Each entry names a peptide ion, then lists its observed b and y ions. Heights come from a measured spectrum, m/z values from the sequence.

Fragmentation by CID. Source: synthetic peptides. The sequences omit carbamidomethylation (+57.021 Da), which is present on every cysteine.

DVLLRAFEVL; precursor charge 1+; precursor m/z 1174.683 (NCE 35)
597.372 (7%) b_5
668.409 (2%) b_6
734.420 (3%) y_6
815.477 (5%) b_7
847.504 (3%) y_7
944.520 (45%) b_8
960.588 (4%) y_8
1043.588 (20%) b_9
1059.656 (100%) y_9

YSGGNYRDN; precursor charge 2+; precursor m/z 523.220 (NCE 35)
248.088 (2%) y_2
251.103 (28%) b_2
308.124 (1%) b_3
365.146 (3%) b_4
398.173 (5%) y_7++
399.680 (2%) b_7++
404.189 (12%) y_3
441.689 (6%) y_8++
457.194 (8%) b_8++
479.188 (9%) b_5
567.252 (12%) y_4
642.252 (1%) b_6
681.295 (7%) y_5
738.317 (13%) y_6
795.338 (100%) y_7
798.353 (5%) b_7
882.370 (23%) y_8
913.380 (2%) b_8

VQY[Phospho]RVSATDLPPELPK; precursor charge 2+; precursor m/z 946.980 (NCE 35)
357.250 (7%) y_3
471.164 (1%) b_3
486.292 (1%) y_4
493.229 (1%) b_8++
550.742 (2%) b_9++
583.345 (6%) y_5
584.316 (3%) y_11++
607.284 (2%) b_10++
627.265 (6%) b_4
655.811 (2%) b_11++
680.398 (66%) y_6
704.337 (1%) b_12++
711.901 (4%) y_13++
726.333 (9%) b_5
768.858 (9%) b_13++
793.482 (70%) y_7
813.365 (7%) b_6
825.400 (5%) b_14++
833.416 (7%) y_14++
873.927 (7%) b_15++
884.403 (14%) b_7
897.445 (10%) y_15++
908.509 (7%) y_8
985.450 (4%) b_8
1009.556 (11%) y_9
1080.594 (7%) y_10
1100.477 (100%) b_9
1167.626 (11%) y_11
1213.561 (93%) b_10
1266.694 (6%) y_12
1310.614 (8%) b_11
1407.667 (1%) b_12
1422.795 (1%) y_13
1536.709 (13%) b_13
1649.793 (32%) b_14

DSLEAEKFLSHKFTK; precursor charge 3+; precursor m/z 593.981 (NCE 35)
203.066 (4%) b_2
248.160 (2%) y_2
316.150 (3%) b_3
330.695 (3%) y_5++
374.211 (4%) y_6++
395.229 (6%) y_3
430.753 (3%) y_7++
445.193 (5%) b_4
460.722 (2%) b_8++
504.287 (6%) y_8++
516.230 (4%) b_5
517.264 (4%) b_9++
523.324 (6%) y_4
560.780 (4%) b_10++
568.335 (9%) y_9++
629.309 (2%) b_11++
632.856 (12%) y_10++
645.273 (4%) b_6
660.383 (13%) y_5
668.375 (39%) y_11++
693.357 (9%) b_12++
732.896 (100%) y_12++
747.415 (16%) y_6
766.891 (8%) b_13++
773.368 (4%) b_7
789.438 (66%) y_13++
817.415 (26%) b_14++
832.954 (2%) y_14++
860.499 (4%) y_7
920.436 (9%) b_8
1007.567 (4%) y_8
1033.520 (3%) b_9
1120.552 (2%) b_10

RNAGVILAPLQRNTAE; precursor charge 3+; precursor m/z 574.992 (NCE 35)
219.098 (4%) y_2
306.185 (4%) b_6++
320.145 (1%) y_3
342.188 (2%) b_3
359.678 (4%) y_6++
362.727 (31%) b_7++
398.245 (56%) b_8++
399.210 (5%) b_4
416.220 (1%) y_7++
434.188 (3%) y_4
446.772 (6%) b_9++
464.746 (44%) y_8++
498.278 (9%) b_5
500.265 (15%) y_9++
503.314 (11%) b_10++
556.807 (29%) y_10++
567.343 (10%) b_11++
590.289 (8%) y_5
611.362 (17%) b_6
613.349 (4%) y_11++
645.394 (14%) b_12++
691.394 (4%) y_13++
702.415 (11%) b_13++
718.348 (8%) y_6
724.446 (17%) b_7
726.912 (16%) y_14++
752.939 (40%) b_14++
783.934 (2%) y_15++
788.458 (100%) b_15++
795.484 (35%) b_8
831.432 (2%) y_7
928.485 (40%) y_8
999.522 (3%) y_9

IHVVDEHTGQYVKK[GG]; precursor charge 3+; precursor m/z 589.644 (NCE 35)
244.663 (8%) y_3++
251.150 (52%) b_2
261.156 (14%) y_1
326.195 (2%) y_4++
347.182 (3%) b_6++
350.219 (31%) b_3
389.251 (13%) y_2
390.224 (11%) y_5++
415.711 (9%) b_7++
418.735 (3%) y_6++
449.287 (6%) b_4
466.235 (22%) b_8++
469.259 (8%) y_7++
488.319 (19%) y_3
537.788 (10%) y_8++
558.775 (31%) b_10++
564.314 (40%) b_5
602.309 (36%) y_9++
640.307 (8%) b_11++
651.382 (12%) y_4
659.823 (13%) y_10++
689.841 (9%) b_12++
693.357 (10%) b_6
709.357 (61%) y_11++
753.889 (14%) b_13++
758.891 (100%) y_12++
779.441 (3%) y_5
827.421 (10%) y_13++
830.416 (4%) b_7
836.462 (12%) y_6
937.510 (10%) y_7
988.485 (1%) b_9

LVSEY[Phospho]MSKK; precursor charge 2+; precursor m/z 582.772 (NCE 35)
213.160 (15%) b_2
275.208 (1%) y_2
300.192 (2%) b_3
362.240 (3%) y_3
368.659 (2%) y_5++
429.234 (2%) b_4
433.180 (2%) y_6++
476.696 (61%) y_7++
493.280 (5%) y_4
509.719 (2%) b_8++
526.230 (26%) y_8++
672.264 (2%) b_5
736.310 (14%) y_5
803.305 (2%) b_6
865.353 (6%) y_6
890.337 (4%) b_7
952.385 (100%) y_7
1018.432 (10%) b_8
1051.453 (2%) y_8

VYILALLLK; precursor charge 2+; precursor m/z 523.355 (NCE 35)
260.197 (4%) y_2
263.139 (40%) b_2
373.281 (5%) y_3
376.223 (17%) b_3
392.289 (5%) y_7++
473.820 (2%) y_8++
486.365 (11%) y_4
489.307 (10%) b_4
557.402 (23%) y_5
560.344 (5%) b_5
670.486 (42%) y_6
673.428 (6%) b_6
783.570 (100%) y_7
786.512 (7%) b_7
899.596 (6%) b_8
946.634 (4%) y_8

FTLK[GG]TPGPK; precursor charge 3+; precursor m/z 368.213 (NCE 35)
199.624 (29%) y_4++
244.166 (2%) y_2
249.123 (31%) b_2
250.147 (8%) y_5++
301.187 (6%) y_3
302.676 (22%) b_4++
353.200 (85%) b_5++
362.207 (96%) b_3
398.240 (94%) y_4
401.727 (1%) b_6++
427.758 (100%) y_7++
430.237 (4%) b_7++
478.282 (15%) y_8++
478.764 (5%) b_8++
499.287 (19%) y_5
604.345 (4%) b_4
705.393 (8%) b_5
741.425 (1%) y_6

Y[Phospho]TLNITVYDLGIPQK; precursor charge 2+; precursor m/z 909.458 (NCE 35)
345.085 (2%) b_2
372.224 (66%) y_3
458.169 (3%) b_3
485.308 (11%) y_4
542.330 (12%) y_5
572.212 (9%) b_4
655.414 (11%) y_6
685.296 (47%) b_5
737.419 (3%) y_13++
770.441 (22%) y_7
786.343 (9%) b_6
787.943 (2%) y_14++
885.412 (28%) b_7
933.504 (79%) y_8
1032.572 (24%) y_9
1048.475 (9%) b_8
1133.620 (100%) y_10
1163.502 (5%) b_9
1246.704 (17%) y_11
1276.586 (10%) b_10
1333.608 (12%) b_11
1360.747 (14%) y_12
1446.692 (71%) b_12
1473.831 (2%) y_13
1671.803 (3%) b_14

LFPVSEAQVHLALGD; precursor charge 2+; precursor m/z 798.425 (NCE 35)
261.160 (3%) b_2
304.150 (5%) y_3
358.213 (1%) b_3
375.187 (3%) y_4
457.281 (3%) b_4
462.251 (1%) y_9++
488.271 (5%) y_5
544.313 (3%) b_5
570.288 (3%) y_11++
611.335 (4%) b_11++
625.330 (8%) y_6
646.854 (17%) b_12++
668.349 (100%) y_13++
673.356 (5%) b_6
703.396 (38%) b_13++
724.399 (49%) y_7
731.906 (14%) b_14++
741.883 (7%) y_14++
744.393 (7%) b_7
852.457 (9%) y_8
872.451 (4%) b_8
923.495 (7%) y_9
971.520 (8%) b_9
1052.537 (4%) y_10
1108.579 (5%) b_10
1139.569 (12%) y_11
1221.663 (3%) b_11
1292.700 (16%) b_12
1335.690 (11%) y_13

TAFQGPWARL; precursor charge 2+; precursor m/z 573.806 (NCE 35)
173.092 (3%) b_2
288.203 (11%) y_2
320.160 (13%) b_3
359.240 (6%) y_3
414.230 (30%) y_7++
448.219 (16%) b_4
487.764 (100%) y_8++
505.241 (8%) b_5
508.259 (36%) b_9++
523.283 (3%) y_9++
545.319 (8%) y_4
602.293 (3%) b_6
642.372 (25%) y_5
699.394 (71%) y_6
788.373 (3%) b_7
827.452 (38%) y_7
859.410 (5%) b_8
974.521 (13%) y_8